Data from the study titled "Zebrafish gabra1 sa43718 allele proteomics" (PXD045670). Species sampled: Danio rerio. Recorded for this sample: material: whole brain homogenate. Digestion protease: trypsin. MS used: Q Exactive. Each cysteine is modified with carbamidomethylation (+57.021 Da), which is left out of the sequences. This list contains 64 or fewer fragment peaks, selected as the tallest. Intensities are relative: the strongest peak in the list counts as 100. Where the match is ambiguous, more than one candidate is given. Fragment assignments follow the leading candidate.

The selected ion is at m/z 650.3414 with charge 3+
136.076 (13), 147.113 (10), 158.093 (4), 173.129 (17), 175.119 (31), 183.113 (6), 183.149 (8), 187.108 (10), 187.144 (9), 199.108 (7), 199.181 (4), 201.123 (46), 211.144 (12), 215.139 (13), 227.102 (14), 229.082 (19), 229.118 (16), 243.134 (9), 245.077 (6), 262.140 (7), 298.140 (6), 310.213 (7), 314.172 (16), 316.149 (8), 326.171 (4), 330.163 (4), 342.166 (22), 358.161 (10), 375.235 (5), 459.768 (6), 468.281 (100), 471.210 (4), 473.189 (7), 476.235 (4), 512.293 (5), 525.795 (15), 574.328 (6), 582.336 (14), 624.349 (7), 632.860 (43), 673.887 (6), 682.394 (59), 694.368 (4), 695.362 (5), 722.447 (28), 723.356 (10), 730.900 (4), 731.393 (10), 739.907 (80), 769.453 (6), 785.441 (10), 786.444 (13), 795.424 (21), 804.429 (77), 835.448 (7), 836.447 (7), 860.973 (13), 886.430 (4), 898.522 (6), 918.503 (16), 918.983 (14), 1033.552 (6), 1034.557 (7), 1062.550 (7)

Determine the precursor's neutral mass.
1948.002 Da, calculated as (m/z − 1.00728) × 3.

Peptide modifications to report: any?
Yes, the peptide carries acetylation on the N-terminus.

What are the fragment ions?
468.281 (y8(2+)), 739.907 (y13(2+)), 804.429 (y14(2+)), 682.394 (y12(2+)), 201.123 (int VT), 632.860 (y11(2+)), 175.119 (y1), 342.166 (b3), 795.424 (y14-H2O(2+)), 229.082 (b2), 173.129 (int VT-CO), 314.172 (a3), 229.118 (int DL), 525.795 (y9(2+)), 582.336 (y10(2+)), 860.973 (y15(2+)), 215.139 (int TL), 211.144 (int PL), 358.161 (int DLE), 731.393 (y13-NH3(2+)), 187.144 (int TL-CO), 243.134 (int LE), 316.149 (int DVT), 183.149 (int PL-CO), 624.349 (y11-NH3(2+)), 1034.557 (y9-NH3 iso1), 473.189 (int DLED), 245.077 (int ED), 1033.552 (y9-NH3), 298.140 (int DVT-H2O), 183.113 (int VT-H2O), 673.887 (y12-NH3(2+)), 459.768 (y8-NH3(2+)), 512.293 (y4), 375.235 (y3), 730.900 (y13-H2O(2+)), 330.163 (int TLD), 158.093 (y1-NH3), 471.210 (b4)

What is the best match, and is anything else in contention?
[Acetyl]-ADLEDVTLDGRPLHSLR [0.99]

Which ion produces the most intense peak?
Peak at m/z 468.281, assigned y8(2+): the last 8 residues (GRPLHSLR), charge 2+.